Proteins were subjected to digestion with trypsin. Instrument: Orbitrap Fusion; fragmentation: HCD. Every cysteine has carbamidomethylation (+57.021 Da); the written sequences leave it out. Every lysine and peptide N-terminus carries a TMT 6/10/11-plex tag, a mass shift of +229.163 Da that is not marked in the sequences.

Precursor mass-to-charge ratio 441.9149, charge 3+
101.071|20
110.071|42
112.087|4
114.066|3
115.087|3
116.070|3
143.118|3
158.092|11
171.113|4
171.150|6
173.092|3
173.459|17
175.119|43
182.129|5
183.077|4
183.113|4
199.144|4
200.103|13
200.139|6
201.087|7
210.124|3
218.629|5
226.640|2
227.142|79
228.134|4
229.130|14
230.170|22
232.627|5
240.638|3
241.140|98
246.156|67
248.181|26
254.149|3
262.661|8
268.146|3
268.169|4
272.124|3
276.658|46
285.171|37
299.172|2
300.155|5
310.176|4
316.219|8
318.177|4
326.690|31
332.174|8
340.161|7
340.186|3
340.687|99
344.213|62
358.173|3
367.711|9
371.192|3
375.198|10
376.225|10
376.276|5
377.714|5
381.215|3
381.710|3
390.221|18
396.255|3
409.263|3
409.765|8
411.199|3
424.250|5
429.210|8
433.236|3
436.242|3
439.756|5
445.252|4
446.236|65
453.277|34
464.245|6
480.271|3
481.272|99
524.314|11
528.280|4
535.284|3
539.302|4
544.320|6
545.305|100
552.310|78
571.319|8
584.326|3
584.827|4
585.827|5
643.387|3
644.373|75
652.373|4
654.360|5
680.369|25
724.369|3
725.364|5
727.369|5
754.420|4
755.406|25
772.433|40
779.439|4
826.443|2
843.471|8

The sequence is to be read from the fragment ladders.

Precursor: m/z 441.9149; charge: 3+; neutral mass: 1322.723 Da.

Take water plus a proton (19.018) as the start and read the y series from the C-terminus:
y1 175.119: +156.101 = R
y2 246.156: +71.037 = A
y3 375.198: +129.042 = perhaps E
y4 446.236: +71.038 = A
y5 545.305: +99.069 = V
y6 644.373: +99.068 = V
y7 772.433: +128.060 = Q
y8 843.471: +71.038 = A
From the last y ion up to MH+: 480.26 = a mass that would fit H + N, after taking off the terminal +229.16

b ions read from the N-terminal end; the starting point is a proton (1.007):
b1 344.213: +343.206 = N with the terminal +229.16
b2 481.272: +137.059 = H
b3 552.310: +71.038 = A
b4 680.369: +128.059 = Q
b5 779.439: +99.070 = V

These steps get as far as NHAQVVA[gap 129.042]AR, leaving the gaps open.

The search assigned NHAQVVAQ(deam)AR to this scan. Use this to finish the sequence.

129.042: Q(deam), 129.043 by calculation
The peptide's calculated mass is 1322.726 Da.

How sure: 99%
Matched peaks:
- y5, 545.305
- b4^2, 340.687
- b2, 481.272
- b2^2, 241.140
- b3, 552.310
- y6, 644.373
- y2, 246.156
- y4, 446.236
- b1, 344.213
- b3^2, 276.658
- y1, 175.119
- immonium H, 110.071
- y7, 772.433
- a2, 453.277
- y7-NH3, 755.406
- b4, 680.369
- tag ion, 230.170
- immonium Q, 101.071
- b5^2, 390.221
- y2-NH3, 229.130
- internal AQ, 200.103
- y1-NH3, 158.092
- a3, 524.314
- y3, 375.198
- b4-NH3^2, 332.174
- y4-NH3, 429.210
- a1, 316.219
- y8, 843.471
- internal AQ(deam), 201.087
- b2-NH3, 464.245
- internal VV-CO, 171.150
- internal QV-CO, 200.139
- b2-NH3^2, 232.627
- internal VAQ(deam), 300.155
- b6^2, 439.756
- y5-NH3, 528.280
- b5, 779.439
- internal VA, 171.113
- a4, 652.373
- internal QV, 228.134
- immonium R-NH3, 112.087
- internal VV, 199.144
- internal AQ(deam)A, 272.124
- y3-NH3, 358.173
- b5-H2O^2, 381.215
- b5-NH3^2, 381.710
- precursor-NH3^3, 436.242
- internal VA-CO, 143.118
- internal AQ(deam)-CO, 173.092
- internal VAQ(deam)A, 371.192
- b3-NH3, 535.284
- b3-NH3^2, 268.146
- internal AQV, 299.172
- y8-NH3, 826.443